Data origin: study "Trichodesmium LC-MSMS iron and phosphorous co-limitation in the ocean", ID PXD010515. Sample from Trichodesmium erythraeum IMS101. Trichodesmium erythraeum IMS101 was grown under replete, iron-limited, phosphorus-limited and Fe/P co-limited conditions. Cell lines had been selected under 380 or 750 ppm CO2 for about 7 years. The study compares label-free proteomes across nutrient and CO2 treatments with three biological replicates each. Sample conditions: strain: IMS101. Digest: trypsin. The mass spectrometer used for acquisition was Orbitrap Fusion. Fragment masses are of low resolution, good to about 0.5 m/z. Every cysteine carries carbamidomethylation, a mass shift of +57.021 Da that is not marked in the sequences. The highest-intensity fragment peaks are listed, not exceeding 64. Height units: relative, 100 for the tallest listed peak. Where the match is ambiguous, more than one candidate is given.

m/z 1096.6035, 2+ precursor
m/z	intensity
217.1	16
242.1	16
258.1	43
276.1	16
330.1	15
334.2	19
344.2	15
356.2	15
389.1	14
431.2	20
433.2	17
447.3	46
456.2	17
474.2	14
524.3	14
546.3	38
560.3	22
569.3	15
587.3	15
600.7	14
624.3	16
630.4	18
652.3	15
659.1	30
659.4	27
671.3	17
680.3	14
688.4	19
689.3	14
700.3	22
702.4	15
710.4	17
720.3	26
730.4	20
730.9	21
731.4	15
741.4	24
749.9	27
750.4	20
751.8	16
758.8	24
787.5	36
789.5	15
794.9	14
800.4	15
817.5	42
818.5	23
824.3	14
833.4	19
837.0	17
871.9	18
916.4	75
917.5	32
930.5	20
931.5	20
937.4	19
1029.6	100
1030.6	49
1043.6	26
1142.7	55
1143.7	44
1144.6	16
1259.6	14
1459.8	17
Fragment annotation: b3 (334.2), y4 or b4 (433.2), b5 (546.3), y6-NH3 (560.3), b6 (659.4), b13²⁺ (730.4), b7 (787.5), b16²⁺ (837.0), b8 (916.4), b8 isotope (917.5), b9 (1029.6), b9 isotope (1030.6), b10 (1142.7), b10 isotope (1143.7), b13 (1459.8)
What it could be:
* VPHVLLQEILTDTGVGSMIVA, probability 0.98
Mods: none | Molecular formula: C98H166N24O30S | Cleavages seen: 9 of 20 | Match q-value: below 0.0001 | Organism: Trichodesmium erythraeum